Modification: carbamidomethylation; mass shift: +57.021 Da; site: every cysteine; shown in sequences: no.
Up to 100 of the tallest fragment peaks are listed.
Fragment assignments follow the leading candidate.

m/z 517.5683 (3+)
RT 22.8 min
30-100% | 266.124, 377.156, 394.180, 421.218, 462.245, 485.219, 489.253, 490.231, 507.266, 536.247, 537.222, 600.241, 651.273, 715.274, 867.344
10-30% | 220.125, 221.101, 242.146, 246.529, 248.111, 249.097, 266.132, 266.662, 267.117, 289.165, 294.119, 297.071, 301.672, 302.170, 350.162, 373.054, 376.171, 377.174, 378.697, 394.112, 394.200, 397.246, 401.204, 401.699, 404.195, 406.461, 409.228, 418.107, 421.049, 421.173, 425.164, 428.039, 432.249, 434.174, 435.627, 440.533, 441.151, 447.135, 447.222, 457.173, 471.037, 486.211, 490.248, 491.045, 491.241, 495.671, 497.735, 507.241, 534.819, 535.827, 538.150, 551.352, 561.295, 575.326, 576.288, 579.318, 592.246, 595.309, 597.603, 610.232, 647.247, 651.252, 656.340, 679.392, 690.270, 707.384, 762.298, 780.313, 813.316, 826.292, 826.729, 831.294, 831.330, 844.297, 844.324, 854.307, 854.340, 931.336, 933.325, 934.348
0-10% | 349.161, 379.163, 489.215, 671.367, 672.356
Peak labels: y(3) +YM(ox)R = 485.219; y(4) +D = 600.241; y(5) +D = 715.274; y(6) +E = 844.324; y(7) +S = 931.336; b(2) +QH = 266.124; b(3) +Q = 394.180; b(4) +L = 507.266; b(6) +LS = 707.384; y(3)-CH4SO = 421.218; y(4)-CH4SO = 536.247; y(5)-CH4SO = 651.273; y(6)-CH4SO = 780.313; y(6)-H2O = 826.292; y(7)-CH4SO = 867.344; y(7)-H2O(2+) = 457.173; b(2)-H2O = 248.111; b(2)-NH3 = 249.097; b(3)-H2O = 376.171; b(3)-NH3 = 377.156; b(4)-H2O = 489.253; b(4)-NH3 = 490.248; b(5)-H2O(2+) = 301.672; b(5)-NH3(2+) = 302.170; a(6) = 679.392; int(SEDD) = 447.135
Peptide call: QHQLLSEDDYM(ox)R
Reliability: 0.99
Modifications: oxidation on M11
Chemical formula: C64H99N19O24S
Calculated mass: 1549.6831 Da
Mass error: -0.0 ppm
Intensity explained: 49%
Bond coverage: 8 of 11
Organism: Caulobacter vibrioides
Residues the ladder does not order: Q1-H2, Y10-R12

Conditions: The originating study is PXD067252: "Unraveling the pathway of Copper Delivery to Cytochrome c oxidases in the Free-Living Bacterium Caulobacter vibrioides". Taxon: Caulobacter vibrioides NA1000. Recorded for this sample: strain: NA1000; material: whole cells. The proteins underwent trypsin digestion. Instrument = timsTOF Pro.